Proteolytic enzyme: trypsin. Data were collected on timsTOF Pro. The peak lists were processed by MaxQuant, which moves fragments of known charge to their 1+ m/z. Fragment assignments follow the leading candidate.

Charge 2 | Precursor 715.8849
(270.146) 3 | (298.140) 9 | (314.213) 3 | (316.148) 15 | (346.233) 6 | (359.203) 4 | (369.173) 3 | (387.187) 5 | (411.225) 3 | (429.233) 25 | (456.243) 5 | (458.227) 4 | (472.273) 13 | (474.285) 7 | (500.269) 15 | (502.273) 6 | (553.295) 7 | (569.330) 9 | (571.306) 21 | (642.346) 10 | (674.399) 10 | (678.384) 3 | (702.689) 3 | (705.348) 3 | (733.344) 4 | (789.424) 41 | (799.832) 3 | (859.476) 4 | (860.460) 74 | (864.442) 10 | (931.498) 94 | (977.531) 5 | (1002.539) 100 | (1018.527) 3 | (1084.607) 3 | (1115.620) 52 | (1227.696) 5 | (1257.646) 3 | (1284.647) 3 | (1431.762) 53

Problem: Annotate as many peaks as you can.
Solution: 474.285: y3, 674.399: y4, 789.424: y5, 860.460: y6, 931.498: y7, 1002.539: y8, 1115.620: y9, 316.148: b3, 429.233: b4, 500.269: b5, 571.306: b6, 642.346: b7, 298.140: b3-H2O, 411.225: b4-H2O, 553.295: b6-H2O, 472.273: a5, 387.187: int. ADK[Lactyl], 458.227: int. AADK[Lactyl]

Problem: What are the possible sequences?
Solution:
1. DSILAAADK[Lactyl]WLR (strong, 90%)

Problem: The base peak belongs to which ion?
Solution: m/z 1002.539 is identified as y8, representing the last 8 residues (AAADKWLR), charge 1+.